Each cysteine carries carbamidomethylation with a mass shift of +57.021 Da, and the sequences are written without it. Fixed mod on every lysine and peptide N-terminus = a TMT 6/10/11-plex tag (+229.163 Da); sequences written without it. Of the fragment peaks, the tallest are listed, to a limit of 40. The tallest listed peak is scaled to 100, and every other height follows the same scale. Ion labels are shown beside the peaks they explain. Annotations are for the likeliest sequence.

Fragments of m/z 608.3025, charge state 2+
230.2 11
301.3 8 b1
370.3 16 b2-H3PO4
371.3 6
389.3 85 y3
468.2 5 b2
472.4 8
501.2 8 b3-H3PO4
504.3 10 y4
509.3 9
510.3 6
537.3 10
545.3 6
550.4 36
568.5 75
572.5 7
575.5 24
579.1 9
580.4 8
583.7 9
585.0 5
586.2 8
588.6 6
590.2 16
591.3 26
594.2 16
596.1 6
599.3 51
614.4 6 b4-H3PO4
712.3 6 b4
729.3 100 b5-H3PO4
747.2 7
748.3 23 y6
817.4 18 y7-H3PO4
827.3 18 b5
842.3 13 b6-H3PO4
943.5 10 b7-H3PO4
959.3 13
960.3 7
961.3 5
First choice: AS[+79.9663]MLDITR
Confidence in the match: 99%
Modifications: phosphorylation on S2
Elemental formula: C45[13C]4H88N12[15N]O18PS
Monoisotopic mass: 1214.5933 Da
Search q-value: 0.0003
Source protein: Tyrosine-protein phosphatase non-receptor type 13 (PTPN13, Q12923)
Location: 511-518
Organism: Homo sapiens
Measured neutral mass: 1214.590 Da

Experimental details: The sample material stems from Homo sapiens. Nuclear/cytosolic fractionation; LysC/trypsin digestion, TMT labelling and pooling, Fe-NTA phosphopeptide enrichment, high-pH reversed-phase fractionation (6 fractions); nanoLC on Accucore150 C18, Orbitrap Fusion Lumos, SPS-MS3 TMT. Experimental condition: strain: HEK293T; material: cells; extract: phosphopeptide enrichment (Fe-NTA); fraction: 5. Digestion enzyme: trypsin. Fragmentation: CID; instrument: Orbitrap Fusion Lumos. Fragment masses are of low resolution, good to about 0.5 m/z.